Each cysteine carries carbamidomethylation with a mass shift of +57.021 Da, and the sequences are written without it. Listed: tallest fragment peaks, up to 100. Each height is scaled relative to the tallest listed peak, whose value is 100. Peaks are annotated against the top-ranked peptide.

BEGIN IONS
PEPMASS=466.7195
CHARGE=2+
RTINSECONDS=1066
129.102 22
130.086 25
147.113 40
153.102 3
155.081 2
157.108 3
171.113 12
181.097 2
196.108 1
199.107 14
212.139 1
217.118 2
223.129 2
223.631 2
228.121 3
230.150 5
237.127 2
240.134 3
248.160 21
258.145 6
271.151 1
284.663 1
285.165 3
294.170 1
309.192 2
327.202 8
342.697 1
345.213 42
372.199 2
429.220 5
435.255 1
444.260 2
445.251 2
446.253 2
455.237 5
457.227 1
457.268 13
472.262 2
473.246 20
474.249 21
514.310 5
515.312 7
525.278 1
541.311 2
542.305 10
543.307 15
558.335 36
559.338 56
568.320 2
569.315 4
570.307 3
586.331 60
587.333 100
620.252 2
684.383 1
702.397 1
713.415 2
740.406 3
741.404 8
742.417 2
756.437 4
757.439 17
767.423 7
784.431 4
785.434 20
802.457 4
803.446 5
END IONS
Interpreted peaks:
m/z 129.102: y1-H2O
m/z 130.086: y1-NH3
m/z 147.113: y1
m/z 620.252: y6
Putative peptide: QALDDAGDK
Est. probability: 85%
Modified residues: none | Elemental formula: C37H61N11O17 | Theoretical neutral mass: 931.4247 Da | Mass error: -0.3 ppm | Share of listed intensity explained: 13% | Observed mass: 931.424 Da | Order taken from the database: Q1-L3, D4-D8

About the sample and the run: The sample is from Trichoplusia ni. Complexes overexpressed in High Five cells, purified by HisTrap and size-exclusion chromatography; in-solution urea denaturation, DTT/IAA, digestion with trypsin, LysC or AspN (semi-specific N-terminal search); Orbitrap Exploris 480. Conditions of this sample: strain: High Five cells; material: purified recombinant human UBR4/KCMF1/CALM1 complex with copurified insect proteins; extract: HisTrap affinity and size-exclusion purification. The enzyme used for digestion was trypsin. Data were collected with HCD fragmentation on Orbitrap Exploris 480.